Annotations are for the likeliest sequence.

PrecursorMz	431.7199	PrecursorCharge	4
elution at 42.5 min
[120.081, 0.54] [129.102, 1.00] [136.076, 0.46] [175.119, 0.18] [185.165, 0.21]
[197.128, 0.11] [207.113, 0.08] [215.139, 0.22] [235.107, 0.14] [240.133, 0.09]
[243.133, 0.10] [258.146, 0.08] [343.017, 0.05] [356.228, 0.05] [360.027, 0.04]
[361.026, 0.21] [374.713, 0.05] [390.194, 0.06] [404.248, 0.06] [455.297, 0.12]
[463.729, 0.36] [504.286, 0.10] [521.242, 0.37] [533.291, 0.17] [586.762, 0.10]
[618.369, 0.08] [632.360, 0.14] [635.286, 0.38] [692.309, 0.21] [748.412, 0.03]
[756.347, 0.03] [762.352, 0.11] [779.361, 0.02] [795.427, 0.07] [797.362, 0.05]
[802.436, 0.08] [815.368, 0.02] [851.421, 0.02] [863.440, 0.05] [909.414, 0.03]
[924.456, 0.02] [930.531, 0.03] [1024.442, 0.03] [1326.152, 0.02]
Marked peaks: 175.12: y1+, 390.19: y6++, 463.73: y7++, 521.24: y8++, 586.76: y9++, 635.29: y10++, 692.31: y11++, 455.30: b4+, 762.35: y6-NH3+, 909.41: y7-NH3+, 1024.44: y8-NH3+, 185.17: a2+, 207.11: int(FS-CO), 235.11: int(FS), 356.23: int(IKN), 120.08: F immonium
Sequences that fit: {"VIKNPMDFSTMRER": "very high"}
Theoretical neutral mass: 1722.8545 Da; Mass error: -2.3 ppm; Intensity explained: 47%; Protein match: Bromodomain adjacent to zinc finger domain protein 2A (Baz2a, Q91YE5); Order not fixed by the main ion series: V1-K3, S9-E13

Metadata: The sample originates from Mus musculus. The sample: material: nuclear extract; extract: GFP-trap immunoprecipitate. Proteins were digested with trypsin. The instrument in this experiment was Q Exactive HF-X; ions were fragmented by HCD.